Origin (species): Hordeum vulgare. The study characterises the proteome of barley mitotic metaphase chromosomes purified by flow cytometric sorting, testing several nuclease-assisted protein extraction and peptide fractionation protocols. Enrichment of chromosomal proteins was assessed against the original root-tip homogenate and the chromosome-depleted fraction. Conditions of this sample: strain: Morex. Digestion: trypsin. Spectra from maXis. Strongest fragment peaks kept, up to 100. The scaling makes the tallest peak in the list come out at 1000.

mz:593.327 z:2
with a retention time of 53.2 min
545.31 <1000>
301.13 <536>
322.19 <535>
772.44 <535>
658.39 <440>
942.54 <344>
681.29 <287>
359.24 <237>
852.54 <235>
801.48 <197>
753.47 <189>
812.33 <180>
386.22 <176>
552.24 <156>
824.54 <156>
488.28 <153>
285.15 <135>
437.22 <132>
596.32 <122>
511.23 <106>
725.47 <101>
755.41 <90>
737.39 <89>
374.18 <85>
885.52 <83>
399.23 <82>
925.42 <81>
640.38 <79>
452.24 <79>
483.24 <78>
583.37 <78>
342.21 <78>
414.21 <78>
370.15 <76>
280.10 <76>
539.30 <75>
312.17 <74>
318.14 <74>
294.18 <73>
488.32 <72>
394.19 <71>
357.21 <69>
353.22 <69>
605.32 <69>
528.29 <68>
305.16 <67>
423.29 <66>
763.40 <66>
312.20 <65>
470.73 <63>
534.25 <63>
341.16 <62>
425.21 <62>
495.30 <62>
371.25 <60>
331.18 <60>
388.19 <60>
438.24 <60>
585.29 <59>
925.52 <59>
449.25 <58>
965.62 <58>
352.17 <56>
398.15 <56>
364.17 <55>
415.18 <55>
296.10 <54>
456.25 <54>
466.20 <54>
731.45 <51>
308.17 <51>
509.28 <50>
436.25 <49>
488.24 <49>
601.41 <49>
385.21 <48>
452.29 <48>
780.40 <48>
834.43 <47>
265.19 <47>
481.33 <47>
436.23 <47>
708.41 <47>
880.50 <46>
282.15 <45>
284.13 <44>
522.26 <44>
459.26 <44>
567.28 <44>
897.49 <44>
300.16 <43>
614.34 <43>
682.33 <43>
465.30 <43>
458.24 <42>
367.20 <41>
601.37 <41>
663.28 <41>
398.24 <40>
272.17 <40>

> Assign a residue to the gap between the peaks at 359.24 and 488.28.
Gap of 129.04 observed, consistent with residue mass 129.04 for glutamate (E).

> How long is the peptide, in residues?
Its length is 11 residues.

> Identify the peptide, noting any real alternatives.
{"GWGLNLGELAR": "99%"}

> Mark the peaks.
LGE internal 300.16
b3 301.13
y3-NH3 342.21
y3 359.24
GLNL internal 398.24
y4 488.28
b5-NH3 511.23
y5 545.31
y6-H2O 640.38
y6 658.39
y7-NH3 755.41
y7 772.44
y8 885.52
y9-NH3 925.52
y9 942.54

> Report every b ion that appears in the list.
b3.